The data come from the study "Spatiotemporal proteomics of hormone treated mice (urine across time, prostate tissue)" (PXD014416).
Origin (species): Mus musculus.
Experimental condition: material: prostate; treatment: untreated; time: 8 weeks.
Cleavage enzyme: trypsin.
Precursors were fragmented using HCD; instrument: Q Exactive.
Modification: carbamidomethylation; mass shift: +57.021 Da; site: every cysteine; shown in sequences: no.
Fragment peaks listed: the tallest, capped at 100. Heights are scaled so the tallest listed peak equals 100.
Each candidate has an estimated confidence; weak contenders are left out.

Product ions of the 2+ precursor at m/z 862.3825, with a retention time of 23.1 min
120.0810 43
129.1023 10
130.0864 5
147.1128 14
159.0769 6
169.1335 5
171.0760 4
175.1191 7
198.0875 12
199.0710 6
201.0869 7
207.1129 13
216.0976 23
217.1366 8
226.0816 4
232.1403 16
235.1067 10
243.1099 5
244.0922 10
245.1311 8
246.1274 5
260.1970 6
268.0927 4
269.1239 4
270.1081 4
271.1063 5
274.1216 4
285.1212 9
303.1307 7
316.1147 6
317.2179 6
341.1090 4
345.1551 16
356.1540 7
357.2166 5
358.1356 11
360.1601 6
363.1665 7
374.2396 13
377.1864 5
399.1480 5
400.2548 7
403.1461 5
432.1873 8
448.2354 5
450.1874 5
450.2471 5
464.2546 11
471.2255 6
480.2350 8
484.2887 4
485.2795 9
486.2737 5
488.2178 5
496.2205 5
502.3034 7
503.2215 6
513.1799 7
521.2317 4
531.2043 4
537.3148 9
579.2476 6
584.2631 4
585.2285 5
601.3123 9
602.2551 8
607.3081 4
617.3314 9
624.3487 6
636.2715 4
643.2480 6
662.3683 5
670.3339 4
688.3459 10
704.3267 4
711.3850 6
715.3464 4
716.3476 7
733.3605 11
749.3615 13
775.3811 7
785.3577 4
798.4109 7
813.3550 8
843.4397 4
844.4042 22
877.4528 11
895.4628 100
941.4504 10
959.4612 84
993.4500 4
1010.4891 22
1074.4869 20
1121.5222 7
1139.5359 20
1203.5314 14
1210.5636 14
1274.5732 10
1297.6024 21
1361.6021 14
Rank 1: FSQSAEDPSSSHM(+15.99)GIK
P(correct): 0.99
Formula: C71H110N20O28S
Error: -0.9 ppm
Bonds covered: 13 of 15
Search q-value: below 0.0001
Source protein: Seminal vesicle secretory protein 5 (Svs5, P30933)
Location: 26-41
Protein's organism: Mus musculus
Assigned peaks:
120.08 → immonium F
129.10 → y(1)-H2O+
130.09 → y(1)-NH3+
147.11 → y(1)+
207.11 → a(2)+
235.11 → b(2)+
260.20 → y(2)+
285.12 → internal-SQS-H2O
303.13 → internal-SQS
316.11 → internal-AED
317.22 → y(3)+
345.16 → b(3)-H2O+
363.17 → b(3)+
400.25 → y(4)-CH4SO+
403.15 → internal-SAED
432.19 → b(4)-H2O+
448.24 → y(9)-CH4SO++
464.25 → y(4)+
471.23 → y(9)-H2O++
480.24 → y(9)++
503.22 → b(5)-H2O+
521.23 → b(5)+
537.31 → y(5)-CH4SO+
601.31 → y(5)+
624.35 → y(6)-CH4SO+
643.25 → internal-PSSSHM(+15.99)
670.33 → y(6)-H2O+
688.35 → y(6)+
775.38 → y(7)+
798.41 → y(8)-CH4SO+
844.40 → y(8)-H2O+
895.46 → y(9)-CH4SO+
941.45 → y(9)-H2O+
959.46 → y(9)+
1010.49 → y(10)-CH4SO+
1074.49 → y(10)+
1139.54 → y(11)-CH4SO+
1203.53 → y(11)+
1210.56 → y(12)-CH4SO+
1274.57 → y(12)+
1297.60 → y(13)-CH4SO+
1361.60 → y(13)+